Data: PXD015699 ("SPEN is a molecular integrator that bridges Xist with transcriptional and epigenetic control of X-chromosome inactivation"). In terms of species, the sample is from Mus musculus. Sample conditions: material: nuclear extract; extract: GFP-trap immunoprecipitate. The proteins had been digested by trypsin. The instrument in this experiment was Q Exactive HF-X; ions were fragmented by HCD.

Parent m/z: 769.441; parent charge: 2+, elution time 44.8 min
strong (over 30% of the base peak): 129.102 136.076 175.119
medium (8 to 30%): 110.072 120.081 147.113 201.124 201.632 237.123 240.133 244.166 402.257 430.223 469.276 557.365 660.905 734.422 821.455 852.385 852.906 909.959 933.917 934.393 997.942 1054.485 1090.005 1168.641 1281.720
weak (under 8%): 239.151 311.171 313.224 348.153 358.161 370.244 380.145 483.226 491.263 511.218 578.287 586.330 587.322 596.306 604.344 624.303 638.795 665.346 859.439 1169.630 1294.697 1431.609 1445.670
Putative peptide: KQLSFISPPAPQPK (prob. 0.99)
Modified residues: none
Calculated mass: 1536.8664 Da
Cleavages seen: 8 of 13
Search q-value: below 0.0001
Measured neutral mass: 1536.867 Da
Residues the ladder does not order: K1-Q2, S4-F5, P8-A10, P11-Q12
Marked peaks: 129.102 [y1-H2O] | 244.166 [y2] | 734.422 [y7] | 821.455 [y8] | 469.276 [y4] | 147.113 [y1] | 120.081 [F immonium] | 240.133 [b2-NH3] | 1281.720 [y12] | 1168.641 [y11] | 239.151 [b2-H2O] | 491.263 [internal PPAPQ] | 370.244 [b3] | 586.330 [b5-H2O] | 604.344 [b5] | 587.322 [b5-NH3]